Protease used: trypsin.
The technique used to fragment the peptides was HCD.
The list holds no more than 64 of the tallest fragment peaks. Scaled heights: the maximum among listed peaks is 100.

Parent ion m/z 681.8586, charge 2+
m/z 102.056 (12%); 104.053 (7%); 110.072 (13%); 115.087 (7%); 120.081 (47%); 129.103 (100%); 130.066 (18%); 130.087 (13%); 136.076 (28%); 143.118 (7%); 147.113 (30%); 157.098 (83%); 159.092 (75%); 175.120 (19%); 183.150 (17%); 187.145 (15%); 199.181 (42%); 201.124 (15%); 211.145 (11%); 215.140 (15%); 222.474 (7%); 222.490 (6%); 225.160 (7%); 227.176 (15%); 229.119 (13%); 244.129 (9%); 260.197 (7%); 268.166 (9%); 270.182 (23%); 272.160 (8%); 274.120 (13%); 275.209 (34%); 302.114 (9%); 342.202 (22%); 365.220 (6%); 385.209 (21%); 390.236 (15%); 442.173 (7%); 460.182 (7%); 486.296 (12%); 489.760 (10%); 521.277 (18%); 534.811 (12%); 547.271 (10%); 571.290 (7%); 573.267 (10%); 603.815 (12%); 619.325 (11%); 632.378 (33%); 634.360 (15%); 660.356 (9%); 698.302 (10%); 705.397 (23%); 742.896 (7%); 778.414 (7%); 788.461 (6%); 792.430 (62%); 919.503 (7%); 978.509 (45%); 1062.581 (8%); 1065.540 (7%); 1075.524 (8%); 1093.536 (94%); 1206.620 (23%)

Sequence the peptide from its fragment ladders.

A neutral mass of 1361.703 Da follows from the precursor at m/z 681.8586 with charge 2+.

Start at 19.018 (water plus a proton) and follow the y series from the C-terminus:
y1 147.113: +128.095 = K
y2 275.209: +128.096 = K
y3 390.236: +115.027 = D
y4 521.277: +131.041 = M
y5 634.360: +113.083 = L/I
y6 705.397: +71.037 = A
y7 792.430: +87.033 = S
y8 978.509: +186.079 = W
y9 1093.536: +115.027 = D
y10 1206.620: +113.084 = L/I
MH+ exceeds the last y ion by 156.09, corresponding to a gap, perhaps R, or G + V

Stepping through the b ions from the N-terminus, beginning from a proton (1.007):
b? 157.098: +156.091 = a gap, perhaps R, or G + V
b? 270.182: +113.084 = L/I
b? 385.209: +115.027 = D
b? 571.290: +186.081 = W

Putting the steps together: <gap 156.091>LDWSALMDKK. This is not a full sequence. Each L may be isoleucine.

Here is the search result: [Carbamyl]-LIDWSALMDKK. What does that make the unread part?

156.091 = [Carbamyl]-L (calculated 156.090)
The peptide's calculated mass is 1361.701 Da.

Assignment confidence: confident, 99%
Fragment assignments:
- 104.053: M immonium
- 129.103: a1
- 130.087: y1-NH3
- 147.113: y1
- 157.098: b1
- 159.092: W immonium
- 201.124: internal ID-CO
- 229.119: internal ID
- 244.129: internal DK
- 270.182: b2
- 272.160: internal SAL
- 274.120: internal WS
- 275.209: y2
- 302.114: internal DW
- 385.209: b3
- 390.236: y3
- 460.182: internal DWSA
- 489.760: y8(2+)
- 521.277: y4
- 547.271: y9(2+)
- 571.290: b4
- 603.815: y10(2+)
- 634.360: y5
- 705.397: y6
- 792.430: y7
- 978.509: y8
- 1075.524: y9-H2O
- 1093.536: y9
- 1206.620: y10